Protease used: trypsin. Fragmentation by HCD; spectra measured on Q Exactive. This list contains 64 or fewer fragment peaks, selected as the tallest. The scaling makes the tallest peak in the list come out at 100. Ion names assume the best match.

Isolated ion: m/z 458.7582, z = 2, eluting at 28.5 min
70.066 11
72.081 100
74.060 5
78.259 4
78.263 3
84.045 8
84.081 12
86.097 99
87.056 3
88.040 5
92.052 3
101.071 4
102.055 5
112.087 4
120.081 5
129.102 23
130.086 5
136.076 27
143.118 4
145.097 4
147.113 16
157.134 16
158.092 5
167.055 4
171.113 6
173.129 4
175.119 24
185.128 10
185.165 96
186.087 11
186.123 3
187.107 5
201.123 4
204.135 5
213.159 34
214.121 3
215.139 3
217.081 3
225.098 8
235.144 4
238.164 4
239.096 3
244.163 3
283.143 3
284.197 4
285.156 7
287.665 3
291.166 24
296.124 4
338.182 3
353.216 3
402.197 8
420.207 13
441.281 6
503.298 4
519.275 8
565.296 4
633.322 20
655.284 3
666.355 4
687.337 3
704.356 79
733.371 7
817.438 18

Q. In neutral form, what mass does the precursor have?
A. By the relation M = (m/z − 1.00728) × 2, M is 915.502 Da.

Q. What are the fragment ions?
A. Imm-V = 72.081; Imm-E-H2O = 84.045; Imm-K-NH3 = 84.081; Imm-L/I = 86.097; Imm-N = 87.056; Imm-E = 102.055; y(1)-H2O = 129.102; y(1)-NH3 = 130.086; y(1) = 147.113; LA-CO internal = 157.134; AN-CO internal = 158.092; LA internal = 185.128; a(2) = 185.165; AN internal = 186.087; y(2)-H2O = 186.123; y(2)-NH3 = 187.107; y(2) = 204.135; b(2) = 213.159; NV internal = 214.121; ES internal = 217.081; b(3) = 284.197; ANV internal = 285.156; y(3) = 291.166; y(4)-H2O = 402.197; y(4) = 420.207; y(5) = 519.275; y(6) = 633.322; y(7)-NH3 = 687.337; y(7) = 704.356; y(8) = 817.438

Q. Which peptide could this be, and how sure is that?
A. VLANVESGK
Confidence: confident, 99%
Also possible: none

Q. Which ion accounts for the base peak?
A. Peak m/z 72.081 -> Imm-V: the immonium ion of valine.

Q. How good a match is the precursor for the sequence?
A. Referenced to the computed m/z of 458.7585, the error is -0.8 ppm.